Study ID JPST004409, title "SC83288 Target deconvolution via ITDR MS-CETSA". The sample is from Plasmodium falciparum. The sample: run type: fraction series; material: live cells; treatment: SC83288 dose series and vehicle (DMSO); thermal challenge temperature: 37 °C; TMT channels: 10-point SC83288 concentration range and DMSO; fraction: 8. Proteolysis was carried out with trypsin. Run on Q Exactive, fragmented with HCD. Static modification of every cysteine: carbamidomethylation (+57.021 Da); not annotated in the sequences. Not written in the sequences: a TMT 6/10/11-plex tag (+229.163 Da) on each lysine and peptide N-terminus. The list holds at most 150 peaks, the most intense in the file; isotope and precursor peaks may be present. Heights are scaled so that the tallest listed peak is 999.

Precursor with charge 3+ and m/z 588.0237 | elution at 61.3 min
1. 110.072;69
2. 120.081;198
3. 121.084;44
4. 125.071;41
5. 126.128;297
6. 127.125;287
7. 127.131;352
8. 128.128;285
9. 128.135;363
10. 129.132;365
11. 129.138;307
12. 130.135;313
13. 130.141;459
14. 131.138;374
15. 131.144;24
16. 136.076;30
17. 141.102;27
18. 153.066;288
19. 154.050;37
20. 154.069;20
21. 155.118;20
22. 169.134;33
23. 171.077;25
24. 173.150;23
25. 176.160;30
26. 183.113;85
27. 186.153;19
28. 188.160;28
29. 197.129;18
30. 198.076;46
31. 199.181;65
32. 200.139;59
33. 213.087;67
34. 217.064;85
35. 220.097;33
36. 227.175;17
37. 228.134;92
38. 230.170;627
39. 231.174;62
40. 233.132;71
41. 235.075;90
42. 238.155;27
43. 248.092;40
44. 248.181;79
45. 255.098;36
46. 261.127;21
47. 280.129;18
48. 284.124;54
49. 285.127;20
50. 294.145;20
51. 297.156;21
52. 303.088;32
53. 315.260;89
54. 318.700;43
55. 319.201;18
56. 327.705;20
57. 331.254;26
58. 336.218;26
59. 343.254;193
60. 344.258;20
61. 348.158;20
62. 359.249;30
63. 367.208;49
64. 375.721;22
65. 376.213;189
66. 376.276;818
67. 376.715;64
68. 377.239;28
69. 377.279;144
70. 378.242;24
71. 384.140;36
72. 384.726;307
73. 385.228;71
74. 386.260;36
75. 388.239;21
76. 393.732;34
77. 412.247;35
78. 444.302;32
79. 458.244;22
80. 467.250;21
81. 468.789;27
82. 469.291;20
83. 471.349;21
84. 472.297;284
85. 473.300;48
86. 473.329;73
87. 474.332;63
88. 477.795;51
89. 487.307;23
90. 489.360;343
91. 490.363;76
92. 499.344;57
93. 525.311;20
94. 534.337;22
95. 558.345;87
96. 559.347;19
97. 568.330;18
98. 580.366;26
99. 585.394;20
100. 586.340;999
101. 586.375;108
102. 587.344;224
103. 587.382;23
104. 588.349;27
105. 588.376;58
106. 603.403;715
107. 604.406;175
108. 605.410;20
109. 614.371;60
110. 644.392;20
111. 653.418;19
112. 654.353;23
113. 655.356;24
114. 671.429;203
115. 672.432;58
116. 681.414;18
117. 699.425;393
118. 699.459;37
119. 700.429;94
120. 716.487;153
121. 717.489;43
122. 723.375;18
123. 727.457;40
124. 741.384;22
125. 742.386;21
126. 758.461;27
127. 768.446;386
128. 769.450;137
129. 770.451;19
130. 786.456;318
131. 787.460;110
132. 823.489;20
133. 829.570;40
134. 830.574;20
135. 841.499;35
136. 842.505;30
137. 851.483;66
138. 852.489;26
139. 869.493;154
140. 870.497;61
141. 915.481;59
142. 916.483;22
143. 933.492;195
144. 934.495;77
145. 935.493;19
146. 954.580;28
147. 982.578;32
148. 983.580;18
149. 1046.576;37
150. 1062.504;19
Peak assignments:
y1 +K	376.28
y2 +L	489.36
y3 +N	603.40
y4 +I	716.49
y5 +L	829.57
b1 +I	343.25
b2 +E	472.30
b3 +N	586.34
b4 +I	699.43
b5 +S	786.46
b6 +M(ox)	933.49
b7 +L	1046.58
y1-NH3	359.25
y2-H2O	471.35
y3-H2O	585.39
y3-NH3	586.38
y4-NH3	699.46
b3-H2O	568.33
b4-H2O	681.41
b5-H2O	768.45
b6-CH4SO	869.49
b6-H2O	915.48
b7-CH4SO	982.58
a1	315.26
a2	444.30
a3	558.35
a4	671.43
a5	758.46
internal LI-CO	199.18
internal NI-CO	200.14
internal SM(ox)-H2O	217.06
internal LI	227.18
internal NI	228.13
internal M(ox)L-CO	233.13
internal SM(ox)	235.08
internal M(ox)L	261.13
internal ISM(ox)	348.16
whole tag	230.17
reporter	126.13
reporter	127.13
reporter	127.13
reporter	128.13
reporter	128.14
reporter	129.13
reporter	129.14
reporter	130.14
reporter	130.14
reporter	131.14
reporter	131.14
whole tag 13C	231.17
b1 13C	344.26
y1 13C	377.28
b2 13C	473.30
y2 13C	490.36
a3 13C	559.35
b3 13C	587.34
y3-NH3 13C	587.38
b3 13C2	588.35
y3 13C	604.41
y3 13C2	605.41
a4 13C	672.43
b4 13C	700.43
y4 13C	717.49
b5-H2O 13C	769.45
b5-H2O 13C2	770.45
b5 13C	787.46
y5 13C	830.57
b6-CH4SO 13C	870.50
b6-H2O 13C	916.48
b6 13C	934.50
b6 13C2	935.49
b7-CH4SO 13C	983.58
Peptide: IENISM(ox)LINLK
Match confidence: very strong
Other candidates: none
Chemical formula: C73[13C]8H142N16[15N]2O22S; Calculated monoisotopic mass: 1761.0476 Da; Intensity explained: 77%; Bonds covered: 10 of 10; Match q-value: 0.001; From protein: Leucine-rich repeat protein (PF3D7_1032800, C6S3E1); Location: 74-84; Protein's organism: Plasmodium falciparum; Order not fixed by the main ion series: none